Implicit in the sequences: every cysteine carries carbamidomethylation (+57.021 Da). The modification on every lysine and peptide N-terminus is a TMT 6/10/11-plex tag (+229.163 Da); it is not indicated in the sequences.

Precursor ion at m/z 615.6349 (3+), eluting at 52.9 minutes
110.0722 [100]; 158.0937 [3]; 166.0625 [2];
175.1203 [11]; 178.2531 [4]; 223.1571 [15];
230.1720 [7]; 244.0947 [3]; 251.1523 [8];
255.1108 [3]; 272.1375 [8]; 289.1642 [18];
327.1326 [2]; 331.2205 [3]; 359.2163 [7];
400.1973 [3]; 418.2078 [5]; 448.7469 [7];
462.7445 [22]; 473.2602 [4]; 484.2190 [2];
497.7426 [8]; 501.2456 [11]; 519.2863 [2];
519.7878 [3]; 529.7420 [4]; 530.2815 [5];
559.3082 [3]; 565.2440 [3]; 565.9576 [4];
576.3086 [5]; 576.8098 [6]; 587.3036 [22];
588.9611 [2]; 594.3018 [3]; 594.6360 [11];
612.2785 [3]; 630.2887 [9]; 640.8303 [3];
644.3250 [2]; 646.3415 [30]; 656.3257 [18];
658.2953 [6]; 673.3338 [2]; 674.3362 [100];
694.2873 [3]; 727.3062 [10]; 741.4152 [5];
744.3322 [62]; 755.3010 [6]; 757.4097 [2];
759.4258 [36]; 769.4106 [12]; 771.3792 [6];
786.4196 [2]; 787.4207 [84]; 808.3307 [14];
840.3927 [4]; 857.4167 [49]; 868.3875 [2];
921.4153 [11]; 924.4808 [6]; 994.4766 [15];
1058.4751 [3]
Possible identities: {"ENGGSIHINEM(ox)ENR": 0.99}
Mods: oxidation on M11
Calculated mass: 1843.8686 Da
Share of listed intensity explained: 89%
Bonds covered: 13 of 13
Source protein: Ferrous iron transport protein B (Dhaf_0292, B8G0U1)
Residues: 234-247
Order taken from the database: none
Explained peaks:
110.0722 [100] "H immonium"; 158.0937 [3] "y1-NH3"; 166.0625 [2] "unassigned";
175.1203 [11] "y1"; 178.2531 [4] "unassigned"; 223.1571 [15] "internal-IH-CO";
230.1720 [7] "cleaved tag"; 244.0947 [3] "internal-NE"; 251.1523 [8] "internal-IH";
255.1108 [3] "unassigned"; 272.1375 [8] "y2-NH3"; 289.1642 [18] "y2";
327.1326 [2] "unassigned"; 331.2205 [3] "a1"; 359.2163 [7] "b1";
400.1973 [3] "y3-H2O"; 418.2078 [5] "y3"; 448.7469 [7] "unassigned";
462.7445 [22] "b7^2"; 473.2602 [4] "b2"; 484.2190 [2] "unassigned";
497.7426 [8] "y8-CH4SO^2"; 501.2456 [11] "y4-CH4SO"; 519.2863 [2] "b8^2";
519.7878 [3] "b8^2 isotope"; 529.7420 [4] "y8^2"; 530.2815 [5] "b3";
559.3082 [3] "a4"; 565.2440 [3] "y4"; 565.9576 [4] "unassigned";
576.3086 [5] "b9^2"; 576.8098 [6] "b9^2 isotope"; 587.3036 [22] "b4";
588.9611 [2] "unassigned"; 594.3018 [3] "prec-CH4SO^3"; 594.6360 [11] "unassigned";
612.2785 [3] "unassigned"; 630.2887 [9] "y5-CH4SO"; 640.8303 [3] "b10^2";
644.3250 [2] "unassigned"; 646.3415 [30] "a5"; 656.3257 [18] "b5-H2O";
658.2953 [6] "unassigned"; 673.3338 [2] "unassigned"; 674.3362 [100] "b5";
694.2873 [3] "y5"; 727.3062 [10] "unassigned"; 741.4152 [5] "unassigned";
744.3322 [62] "y6-CH4SO"; 755.3010 [6] "unassigned"; 757.4097 [2] "unassigned";
759.4258 [36] "a6"; 769.4106 [12] "b6-H2O"; 771.3792 [6] "unassigned";
786.4196 [2] "unassigned"; 787.4207 [84] "b6"; 808.3307 [14] "y6";
840.3927 [4] "unassigned"; 857.4167 [49] "y7-CH4SO"; 868.3875 [2] "unassigned";
921.4153 [11] "y7"; 924.4808 [6] "b7"; 994.4766 [15] "y8-CH4SO";
1058.4751 [3] "y8"

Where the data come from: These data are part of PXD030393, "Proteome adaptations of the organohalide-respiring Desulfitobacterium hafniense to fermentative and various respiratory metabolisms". Organism(s): Desulfitobacterium hafniense DCB-2. Enzyme: trypsin. Spectra from Orbitrap Fusion Lumos, fragmentation method HCD.